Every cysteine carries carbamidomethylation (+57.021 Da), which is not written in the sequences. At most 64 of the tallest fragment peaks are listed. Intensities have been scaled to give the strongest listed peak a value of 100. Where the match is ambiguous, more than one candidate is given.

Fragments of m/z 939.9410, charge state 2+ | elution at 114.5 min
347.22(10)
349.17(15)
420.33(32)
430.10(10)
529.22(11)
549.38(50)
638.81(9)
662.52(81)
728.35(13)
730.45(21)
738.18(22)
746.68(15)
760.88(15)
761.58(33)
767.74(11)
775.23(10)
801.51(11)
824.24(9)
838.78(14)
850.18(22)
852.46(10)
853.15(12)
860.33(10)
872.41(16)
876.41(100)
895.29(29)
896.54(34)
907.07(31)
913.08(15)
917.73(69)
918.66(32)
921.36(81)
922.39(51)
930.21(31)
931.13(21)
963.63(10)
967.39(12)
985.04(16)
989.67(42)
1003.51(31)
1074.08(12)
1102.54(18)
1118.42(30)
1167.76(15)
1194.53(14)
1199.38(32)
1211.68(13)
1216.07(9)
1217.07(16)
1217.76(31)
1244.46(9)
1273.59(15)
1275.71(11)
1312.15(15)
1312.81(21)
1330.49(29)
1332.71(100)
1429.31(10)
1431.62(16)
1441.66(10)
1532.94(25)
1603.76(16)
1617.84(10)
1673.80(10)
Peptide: CDATVDDLIDVLEASSR (99%)
Mods: only the fixed ones
Molecular formula: C76H127N21O32S
Theoretical neutral mass: 1877.8677 Da
Explained intensity: 45%
Backbone bonds with an ion: 14 of 16
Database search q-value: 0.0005
Protein's organism: Saccharomyces cerevisiae
Measured neutral mass: 1877.867 Da
Fragment annotation:
349.17: y3
420.33: y4
549.38: y5
662.52: y6
761.58: y7
876.41: y8
989.67: y9
1102.54: y10
1217.76: y11
1332.71: y12
1532.94: y14
1603.76: y15
860.33: y16(2+)
347.22: b3
1003.51: b9
1118.42: b10
1617.84: b15
529.22: b5-H2O
872.41: b8-H2O
1312.81: b12-H2O
1441.66: b13-H2O
430.10: b4-H2O or y8-H2O(2+)

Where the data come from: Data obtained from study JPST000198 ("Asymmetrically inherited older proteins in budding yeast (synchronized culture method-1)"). The sample under study is from Saccharomyces cerevisiae. Sample conditions: material: daughter cells; treatment: alpha-factor synchronization; time: one cell cycle after G1 release; fraction: fraction 1. Digestion of the proteins employed trypsin. Mass spectrometer: LTQ Orbitrap. Expect fragment mass errors of up to 0.5 m/z.